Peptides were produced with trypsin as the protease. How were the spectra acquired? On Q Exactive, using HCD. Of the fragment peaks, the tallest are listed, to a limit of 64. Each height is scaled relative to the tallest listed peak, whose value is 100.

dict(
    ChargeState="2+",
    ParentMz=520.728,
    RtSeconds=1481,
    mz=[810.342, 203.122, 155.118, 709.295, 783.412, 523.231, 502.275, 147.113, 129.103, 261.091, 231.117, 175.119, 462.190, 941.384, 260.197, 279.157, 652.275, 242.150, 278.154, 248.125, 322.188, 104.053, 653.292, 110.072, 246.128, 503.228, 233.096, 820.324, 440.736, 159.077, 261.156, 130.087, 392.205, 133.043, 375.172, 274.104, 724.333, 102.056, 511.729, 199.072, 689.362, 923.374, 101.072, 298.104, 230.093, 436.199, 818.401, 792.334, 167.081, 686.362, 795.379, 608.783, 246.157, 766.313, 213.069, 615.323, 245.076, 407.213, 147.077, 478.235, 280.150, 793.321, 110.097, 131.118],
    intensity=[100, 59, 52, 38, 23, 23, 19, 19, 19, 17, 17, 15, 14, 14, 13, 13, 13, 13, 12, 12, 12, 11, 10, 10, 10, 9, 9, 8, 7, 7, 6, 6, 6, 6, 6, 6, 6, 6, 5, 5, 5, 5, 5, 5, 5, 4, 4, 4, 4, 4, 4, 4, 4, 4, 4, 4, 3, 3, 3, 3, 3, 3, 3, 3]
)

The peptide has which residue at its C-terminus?
R, arginine.

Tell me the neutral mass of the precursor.
The value is 1039.441 Da, the product of (m/z − 1.00728) and 2.

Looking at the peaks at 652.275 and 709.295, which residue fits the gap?
The match is glycine (G): gap 57.020, residue mass 57.021.

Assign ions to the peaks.
175.119	y1 +R
436.199	y3 +C(cam)T
523.231	y4 +S
652.275	y5 +E
709.295	y6 +G
810.342	y7 +T
941.384	y8 +M
231.117	b2 +VM
792.334	y7-H2O
793.321	y7-NH3
923.374	y8-H2O
462.190	y8-H2O 2+
203.122	a2
511.729	parent-H2O 2+
159.077	int(TG)
233.096	int(MT)
274.104	int(GES)
102.056	Imm-E
104.053	Imm-M
133.043	Imm-C(cam)

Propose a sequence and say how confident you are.
VMTGESC(cam)TR (prob. 0.99)

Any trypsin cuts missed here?
Zero missed sites.